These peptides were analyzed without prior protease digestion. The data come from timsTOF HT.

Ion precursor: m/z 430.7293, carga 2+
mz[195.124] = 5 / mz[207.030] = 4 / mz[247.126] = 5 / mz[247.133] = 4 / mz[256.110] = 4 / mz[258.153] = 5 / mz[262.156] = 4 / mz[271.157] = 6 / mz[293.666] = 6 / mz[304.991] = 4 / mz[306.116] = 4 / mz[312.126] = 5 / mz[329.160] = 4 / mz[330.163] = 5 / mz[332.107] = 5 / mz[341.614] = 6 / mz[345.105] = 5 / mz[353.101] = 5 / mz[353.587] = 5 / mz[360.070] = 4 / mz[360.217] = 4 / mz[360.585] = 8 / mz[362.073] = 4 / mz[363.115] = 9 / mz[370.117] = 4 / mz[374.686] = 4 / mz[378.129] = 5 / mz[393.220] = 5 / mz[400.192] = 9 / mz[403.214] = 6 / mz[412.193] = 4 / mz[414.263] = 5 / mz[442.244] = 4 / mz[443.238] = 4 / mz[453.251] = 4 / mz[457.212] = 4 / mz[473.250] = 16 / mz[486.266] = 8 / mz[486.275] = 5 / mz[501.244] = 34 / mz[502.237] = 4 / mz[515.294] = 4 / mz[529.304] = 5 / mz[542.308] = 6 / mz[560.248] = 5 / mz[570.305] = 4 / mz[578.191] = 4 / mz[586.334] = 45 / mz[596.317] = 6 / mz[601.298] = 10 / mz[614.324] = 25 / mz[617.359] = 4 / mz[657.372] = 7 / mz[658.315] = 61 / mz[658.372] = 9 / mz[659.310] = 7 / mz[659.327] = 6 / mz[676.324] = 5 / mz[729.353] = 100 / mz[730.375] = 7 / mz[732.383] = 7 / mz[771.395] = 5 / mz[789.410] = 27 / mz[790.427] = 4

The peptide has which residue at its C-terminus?
The residue is leucine or isoleucine (L/I).

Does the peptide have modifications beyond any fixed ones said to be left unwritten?
No, nothing to report.

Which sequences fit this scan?
AGDRTLDL
Confidence: 0.99
Runners-up: none

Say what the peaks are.
* 247.126 = y2
* 330.163 = int. TLD
* 360.217 = y3
* 400.192 = b4
* 486.266 = int. DRTL
* 501.244 = b5
* 596.317 = b6-H2O
* 614.324 = b6
* 617.359 = y5
* 729.353 = b7
* 732.383 = y6
* 771.395 = y7-H2O
* 789.410 = y7

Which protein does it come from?
RIKEN cDNA 2900026A02 gene (2900026A02Rik, A0A1B0GR85), residues 1086 to 1093.

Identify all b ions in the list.
b4, b5, b6 and b7.